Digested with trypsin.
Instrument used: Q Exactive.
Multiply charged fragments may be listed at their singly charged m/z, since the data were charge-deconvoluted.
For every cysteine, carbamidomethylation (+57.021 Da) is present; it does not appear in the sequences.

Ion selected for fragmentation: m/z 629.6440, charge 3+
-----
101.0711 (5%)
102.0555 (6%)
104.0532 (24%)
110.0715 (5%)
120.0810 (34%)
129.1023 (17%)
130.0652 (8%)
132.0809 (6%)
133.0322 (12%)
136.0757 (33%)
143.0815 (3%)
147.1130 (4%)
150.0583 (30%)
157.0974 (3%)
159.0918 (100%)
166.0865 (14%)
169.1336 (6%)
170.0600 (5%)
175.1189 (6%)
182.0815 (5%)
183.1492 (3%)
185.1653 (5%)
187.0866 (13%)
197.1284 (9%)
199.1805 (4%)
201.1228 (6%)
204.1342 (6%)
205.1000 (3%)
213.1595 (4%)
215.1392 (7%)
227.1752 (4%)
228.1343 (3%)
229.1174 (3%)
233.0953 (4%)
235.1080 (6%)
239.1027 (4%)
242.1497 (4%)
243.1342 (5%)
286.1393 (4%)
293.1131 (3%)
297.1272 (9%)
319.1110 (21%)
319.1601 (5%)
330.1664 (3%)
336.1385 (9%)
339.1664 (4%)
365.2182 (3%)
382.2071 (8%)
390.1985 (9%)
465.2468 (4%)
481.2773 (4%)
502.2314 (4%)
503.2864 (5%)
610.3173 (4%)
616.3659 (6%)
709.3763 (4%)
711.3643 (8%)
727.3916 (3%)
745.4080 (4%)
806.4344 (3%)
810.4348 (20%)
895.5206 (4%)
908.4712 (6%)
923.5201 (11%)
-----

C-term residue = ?
Lysine (K).

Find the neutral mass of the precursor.
The expression (m/z − 1.00728) × 3 evaluates to 1885.910 Da.

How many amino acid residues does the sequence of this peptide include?
Residue count: 17.

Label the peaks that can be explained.
| m/z | ion |
|---|---|
| 147.1130 | y1 |
| 204.1342 | y2 |
| 319.1601 | y3 |
| 390.1985 | y4 |
| 503.2864 | y5 |
| 616.3659 | y6 |
| 745.4080 | y7 |
| 908.4712 | y8 |
| 243.1342 | b2 |
| 129.1023 | y1-H2O |
| 187.0866 | y4-NH3^2 |
| 727.3916 | y7-H2O |
| 610.3173 | y12-NH3^2 |
| 339.1664 | b3-H2O |
| 502.2314 | b4-H2O |
| 102.0555 | a1 |
| 215.1392 | a2 |
| 104.0532 | immonium M |
| 136.0757 | immonium Y |

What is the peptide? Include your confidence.
EINYMAGSLYELIADGK 99%

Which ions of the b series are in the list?
b2.

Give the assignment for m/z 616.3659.
The ion observed at m/z 616.3659 is y6. It represents the last 6 residues (LIADGK), charge 1+.